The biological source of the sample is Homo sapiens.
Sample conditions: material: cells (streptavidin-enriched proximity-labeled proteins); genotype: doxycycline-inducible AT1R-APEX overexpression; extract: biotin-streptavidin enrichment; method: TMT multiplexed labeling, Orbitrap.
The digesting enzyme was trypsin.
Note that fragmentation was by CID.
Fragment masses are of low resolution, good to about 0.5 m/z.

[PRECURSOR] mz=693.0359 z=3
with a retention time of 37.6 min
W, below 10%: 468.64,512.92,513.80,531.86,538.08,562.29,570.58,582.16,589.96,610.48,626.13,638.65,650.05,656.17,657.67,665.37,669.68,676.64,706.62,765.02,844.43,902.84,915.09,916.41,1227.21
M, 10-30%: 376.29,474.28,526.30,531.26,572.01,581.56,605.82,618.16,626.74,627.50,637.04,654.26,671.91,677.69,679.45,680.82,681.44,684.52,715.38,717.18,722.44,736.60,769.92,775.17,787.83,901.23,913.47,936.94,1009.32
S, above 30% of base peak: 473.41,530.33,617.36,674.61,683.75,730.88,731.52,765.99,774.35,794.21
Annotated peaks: 376.29 [y1+] | 473.41 [y2+] | 530.33 [y3+] | 531.26 [y3+ isotope] | 531.86 [y8++] | 582.16 [b8++] | 617.36 [y4+] | 674.61 [b10++] | 715.38 [b4+] | 730.88 [b11++] | 774.35 [b12++]
Peptide candidates:
- [TMT6plex]-EDQIADNFQGISGPK[TMT6plex]: 99%
PTMs: a TMT 6/10/11-plex tag on the N-terminus and a TMT 6/10/11-plex tag on K15 | Molecular formula: C85[13C]8H147N21[15N]2O30 | Calculated monoisotopic mass: 2076.0893 Da | Cleavages seen: 8 of 14 | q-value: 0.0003 | Species: Homo sapiens